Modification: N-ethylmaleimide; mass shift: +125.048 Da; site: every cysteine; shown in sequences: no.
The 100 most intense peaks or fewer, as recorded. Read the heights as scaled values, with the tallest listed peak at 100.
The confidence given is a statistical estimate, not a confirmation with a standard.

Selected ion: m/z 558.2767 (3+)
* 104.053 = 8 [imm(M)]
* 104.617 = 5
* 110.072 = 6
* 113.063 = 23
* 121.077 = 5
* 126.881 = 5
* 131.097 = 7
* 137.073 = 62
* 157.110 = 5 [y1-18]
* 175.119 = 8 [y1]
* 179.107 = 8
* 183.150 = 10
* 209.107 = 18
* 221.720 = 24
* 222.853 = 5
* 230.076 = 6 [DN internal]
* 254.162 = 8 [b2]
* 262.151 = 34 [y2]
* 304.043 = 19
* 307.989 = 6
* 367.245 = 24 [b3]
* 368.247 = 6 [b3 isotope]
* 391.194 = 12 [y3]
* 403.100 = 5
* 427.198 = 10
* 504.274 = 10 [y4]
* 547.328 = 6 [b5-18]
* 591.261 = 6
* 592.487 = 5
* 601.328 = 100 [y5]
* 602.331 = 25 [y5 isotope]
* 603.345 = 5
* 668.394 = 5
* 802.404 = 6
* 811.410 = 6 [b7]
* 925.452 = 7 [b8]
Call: RPLPTMDNM[+15.9949]PIESR
Posterior probability: 98%
Modified residues: oxidation on M9
Precursor error: +0.6 ppm
Intensity explained: 52%
Backbone bonds with an ion: 9 of 13
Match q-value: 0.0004
Protein: Sigma-E factor regulatory protein RseB (rseB, P0AFY0)
Order not shown by the fragments: R1-P2, P4-D7

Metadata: The analysed material came from Escherichia coli. The peptides come from proteins digested with trypsin. MS/MS on Q Exactive, fragmentation by HCD.